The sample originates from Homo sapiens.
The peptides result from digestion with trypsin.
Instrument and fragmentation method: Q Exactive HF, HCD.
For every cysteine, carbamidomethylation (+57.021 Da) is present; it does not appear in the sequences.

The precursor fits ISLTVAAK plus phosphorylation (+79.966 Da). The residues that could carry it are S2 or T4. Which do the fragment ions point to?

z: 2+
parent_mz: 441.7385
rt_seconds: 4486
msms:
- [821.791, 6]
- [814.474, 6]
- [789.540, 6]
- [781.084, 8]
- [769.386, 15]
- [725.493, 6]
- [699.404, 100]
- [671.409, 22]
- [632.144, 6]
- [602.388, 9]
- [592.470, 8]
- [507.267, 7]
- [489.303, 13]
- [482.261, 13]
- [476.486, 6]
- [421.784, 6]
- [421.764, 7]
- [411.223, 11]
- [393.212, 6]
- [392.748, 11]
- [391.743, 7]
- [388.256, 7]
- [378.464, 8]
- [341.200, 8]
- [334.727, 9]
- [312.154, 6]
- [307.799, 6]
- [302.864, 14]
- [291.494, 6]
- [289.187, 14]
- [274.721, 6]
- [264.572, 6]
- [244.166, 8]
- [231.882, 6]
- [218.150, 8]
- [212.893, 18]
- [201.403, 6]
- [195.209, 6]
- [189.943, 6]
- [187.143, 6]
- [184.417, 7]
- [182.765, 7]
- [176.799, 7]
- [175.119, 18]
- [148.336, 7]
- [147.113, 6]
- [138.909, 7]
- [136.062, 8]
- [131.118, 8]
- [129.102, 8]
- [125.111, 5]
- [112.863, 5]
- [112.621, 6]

y5 at 489.303 and y6 at 602.388 can be matched with the modification on S2, but not with it on T4. The modification is placed on S2, which gives IS[+79.9663]LTVAAK.

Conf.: 99%
Fragment matches:
147.113 y1
218.150 y2
289.187 y3
388.256 y4
489.303 y5
602.388 y6
769.386 y7
129.102 y1-H2O
671.409 y7-H3PO4
392.748 prec-H3PO4++